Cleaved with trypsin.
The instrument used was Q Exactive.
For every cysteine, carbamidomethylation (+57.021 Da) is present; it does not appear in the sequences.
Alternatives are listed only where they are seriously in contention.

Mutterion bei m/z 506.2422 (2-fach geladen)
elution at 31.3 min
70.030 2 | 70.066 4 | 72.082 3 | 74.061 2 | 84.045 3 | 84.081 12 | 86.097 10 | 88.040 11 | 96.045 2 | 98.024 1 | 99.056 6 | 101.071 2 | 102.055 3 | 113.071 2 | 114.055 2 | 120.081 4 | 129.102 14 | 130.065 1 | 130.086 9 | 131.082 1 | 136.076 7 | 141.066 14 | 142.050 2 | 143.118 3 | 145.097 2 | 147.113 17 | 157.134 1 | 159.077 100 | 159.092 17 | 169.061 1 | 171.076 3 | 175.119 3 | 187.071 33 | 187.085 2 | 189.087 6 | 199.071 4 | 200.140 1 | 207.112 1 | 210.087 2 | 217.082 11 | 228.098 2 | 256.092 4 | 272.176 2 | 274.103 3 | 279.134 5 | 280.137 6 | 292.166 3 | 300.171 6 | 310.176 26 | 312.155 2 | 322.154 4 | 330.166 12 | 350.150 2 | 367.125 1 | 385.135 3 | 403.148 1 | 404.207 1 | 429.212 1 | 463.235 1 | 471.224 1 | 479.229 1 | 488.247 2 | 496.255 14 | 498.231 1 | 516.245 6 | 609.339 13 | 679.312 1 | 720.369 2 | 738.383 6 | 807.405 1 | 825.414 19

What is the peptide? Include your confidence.
DASELWYK [0.99]

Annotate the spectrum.
  147.113 y_1
  310.176 y_2
  496.255 y_3
  609.339 y_4
  738.383 y_5
  825.414 y_6
  187.071 b_2
  274.103 b_3
  403.148 b_4
  129.102 y_1-H2O
  130.086 y_1-NH3
  292.166 y_2-H2O
  479.229 y_3-NH3
  720.369 y_5-H2O
  807.405 y_6-H2O
  404.207 y_6-H2O++
  169.061 b_2-H2O
  256.092 b_3-H2O
  385.135 b_4-H2O
  88.040 a_1
  159.077 a_2
  189.087 SE-CO internal
  199.071 SE-H2O internal
  217.082 SE internal
  272.176 LW-CO internal
  300.171 LW internal
  312.155 SEL-H2O internal
  322.154 WY-CO internal
  330.166 SEL internal
  350.150 WY internal
  429.212 ELW internal
  463.235 LWY internal
  516.245 SELW internal
  84.045 imm E-H2O
  84.081 imm K-NH3
  86.097 imm L/I
  102.055 imm E
  136.076 imm Y
  159.092 imm W

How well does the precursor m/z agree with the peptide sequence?
A theoretical m/z of 506.2427 puts the error at -1.1 ppm.

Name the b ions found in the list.
b2, b3 and b4.